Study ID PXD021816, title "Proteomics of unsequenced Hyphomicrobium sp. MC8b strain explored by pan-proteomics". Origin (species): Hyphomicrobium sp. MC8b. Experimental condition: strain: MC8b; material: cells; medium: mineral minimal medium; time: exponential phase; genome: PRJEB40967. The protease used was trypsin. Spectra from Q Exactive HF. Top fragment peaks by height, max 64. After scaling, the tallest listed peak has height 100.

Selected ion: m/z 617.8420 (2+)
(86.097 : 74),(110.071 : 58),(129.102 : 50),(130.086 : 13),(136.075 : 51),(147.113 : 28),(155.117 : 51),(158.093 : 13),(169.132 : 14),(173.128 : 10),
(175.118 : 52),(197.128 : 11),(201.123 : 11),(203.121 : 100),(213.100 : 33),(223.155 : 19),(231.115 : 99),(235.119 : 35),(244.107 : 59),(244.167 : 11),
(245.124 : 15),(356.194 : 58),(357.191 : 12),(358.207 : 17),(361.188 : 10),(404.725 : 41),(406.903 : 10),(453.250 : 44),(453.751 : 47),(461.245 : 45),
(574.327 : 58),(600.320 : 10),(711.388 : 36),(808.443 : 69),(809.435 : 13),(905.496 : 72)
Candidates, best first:
1. VMVPPHIGAGTR 99%
Modifications: none | Formula: C54H91N17O14S | Cleavages seen: 7 of 11 | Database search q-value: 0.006 | Neutral mass: 1233.669 Da | Residues whose order the peaks leave open: V1-M2, G8-T11
Ion assignments: 175.118 (y1), 461.245 (y5), 574.327 (y6), 711.388 (y7), 356.194 (y7(2+)), 808.443 (y8), 404.725 (y8(2+)), 905.496 (y9), 453.250 (y9(2+)), 231.115 (b2), 158.093 (y1-NH3), 203.121 (a2), 169.132 (int(VP-CO)), 197.128 (int(VP)), 235.119 (int(PH)), 86.097 (imm L/I), 110.071 (imm H), 453.751 (y9(2+) 13C)